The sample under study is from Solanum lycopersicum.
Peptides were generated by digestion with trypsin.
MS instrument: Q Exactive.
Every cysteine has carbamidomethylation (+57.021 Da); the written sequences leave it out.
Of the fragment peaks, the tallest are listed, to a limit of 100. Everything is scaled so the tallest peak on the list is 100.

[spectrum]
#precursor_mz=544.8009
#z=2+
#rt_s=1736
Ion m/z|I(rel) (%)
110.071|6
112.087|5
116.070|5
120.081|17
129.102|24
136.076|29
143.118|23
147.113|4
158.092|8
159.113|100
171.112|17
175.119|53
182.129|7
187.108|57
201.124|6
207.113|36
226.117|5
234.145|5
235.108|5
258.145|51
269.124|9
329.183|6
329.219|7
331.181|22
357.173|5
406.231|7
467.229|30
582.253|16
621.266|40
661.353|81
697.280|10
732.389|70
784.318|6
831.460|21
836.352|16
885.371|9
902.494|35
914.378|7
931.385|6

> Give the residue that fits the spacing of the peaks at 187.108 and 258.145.
Difference 71.037, in line with alanine (A) (residue mass 71.037).

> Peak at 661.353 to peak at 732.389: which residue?
The observed gap, 71.036, agrees with the residue mass of alanine (A), 71.037.

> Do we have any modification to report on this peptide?
Nope.

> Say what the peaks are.
159.113 is a2 | 661.353 is y7 | 732.389 is y8 | 187.108 is b2 | 258.145 is b3 | 902.494 is y10 | 129.102 is y1-H2O | 143.118 is internal-VA-CO | 331.181 is y7++ | 831.460 is y9 | 171.112 is internal-VA | 406.231 is y4 | 234.145 is y2 | 147.113 is y1

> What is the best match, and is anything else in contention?
SVAVAPSATASK
Match confidence: 99%

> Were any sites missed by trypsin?
No, none.

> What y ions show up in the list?
y1, y2, y4, y7, y8, y9 and y10.

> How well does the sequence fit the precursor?
Compared with the calculated m/z (544.8009), the error amounts to -0.1 ppm.

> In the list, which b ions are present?
b2 and b3.